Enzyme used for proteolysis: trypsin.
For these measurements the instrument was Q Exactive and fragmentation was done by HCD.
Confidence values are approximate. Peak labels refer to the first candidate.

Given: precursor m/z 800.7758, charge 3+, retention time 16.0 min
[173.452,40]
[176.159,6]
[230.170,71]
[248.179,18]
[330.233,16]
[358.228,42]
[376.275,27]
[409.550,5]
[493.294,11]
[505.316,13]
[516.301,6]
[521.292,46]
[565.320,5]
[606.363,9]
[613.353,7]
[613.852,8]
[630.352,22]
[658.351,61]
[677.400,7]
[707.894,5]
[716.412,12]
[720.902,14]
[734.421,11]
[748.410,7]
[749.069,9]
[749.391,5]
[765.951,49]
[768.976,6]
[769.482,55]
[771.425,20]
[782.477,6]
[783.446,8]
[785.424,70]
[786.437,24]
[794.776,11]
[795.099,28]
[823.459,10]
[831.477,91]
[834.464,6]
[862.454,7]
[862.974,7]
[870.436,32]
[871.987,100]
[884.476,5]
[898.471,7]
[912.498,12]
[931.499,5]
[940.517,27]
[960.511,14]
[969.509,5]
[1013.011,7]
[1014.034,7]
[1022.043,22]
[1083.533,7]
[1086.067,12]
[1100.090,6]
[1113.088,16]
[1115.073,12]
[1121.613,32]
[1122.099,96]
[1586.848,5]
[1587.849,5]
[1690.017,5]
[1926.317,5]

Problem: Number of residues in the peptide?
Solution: The peptide is 15 residues long.

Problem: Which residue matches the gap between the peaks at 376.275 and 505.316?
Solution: Between the peaks lies a gap of 129.041, matching glutamate (E), for which the residue mass is 129.043.

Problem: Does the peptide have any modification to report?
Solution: Yes. Modification(s): a TMT 6/10/11-plex tag on the N-terminus, a TMT 6/10/11-plex tag on K8 and a TMT 6/10/11-plex tag on K15.

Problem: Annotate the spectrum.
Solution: 376.275: y1+ +K[+229.1629]; 505.316: y2+ +E; 606.363: y3+ +T; 677.400: y4+ +A; 734.421: y5+ +G; 831.477: y6+ +P; 960.511: y7+ +E; 716.412: y9++ +NK[+229.1629]; 765.951: y10++ +V; 823.459: y11++ +D; 871.987: y12++ +P; 940.517: y13++ +H; 1022.043: y14++ +Y; 358.228: b1+ +[+229.1629]-Q; 521.292: b2+ +Y; 658.351: b3+ +H; 870.436: b5+ +PD; 969.509: b6+ +V; 1083.533: b7+ +N; 720.902: b8++ +K[+229.1629]; 785.424: b9++ +E; 862.454: b11++ +PG; 1013.011: b14++ +ATE; 707.894: y9-NH3++; 862.974: y12-H2O++; 931.499: y13-H2O++; 330.233: a1+; 493.294: a2+; 630.352: a3+; 794.776: parent-H2O+++; 795.099: parent-NH3+++; 912.498: internal PDVNK[+229.1629]E; 230.170: tag ion

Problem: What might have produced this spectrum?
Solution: [+229.1629]-QYHPDVNK[+229.1629]EPGATEK[+229.1629]
Match confidence: confident

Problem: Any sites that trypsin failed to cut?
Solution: Cleavage did not occur after K8; the total is 1.

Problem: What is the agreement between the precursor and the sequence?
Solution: Calc. m/z 800.7757, error +0.1 ppm.

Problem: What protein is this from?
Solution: Uncharacterized protein (At1g80030, A0A654EVN8), residues 101 to 115; number of other genes with the same peptide: 3.

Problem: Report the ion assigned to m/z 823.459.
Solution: Ion y11++ is the peak at m/z 823.459: the last 11 residues (DVNKEPGATEK), charge 2+.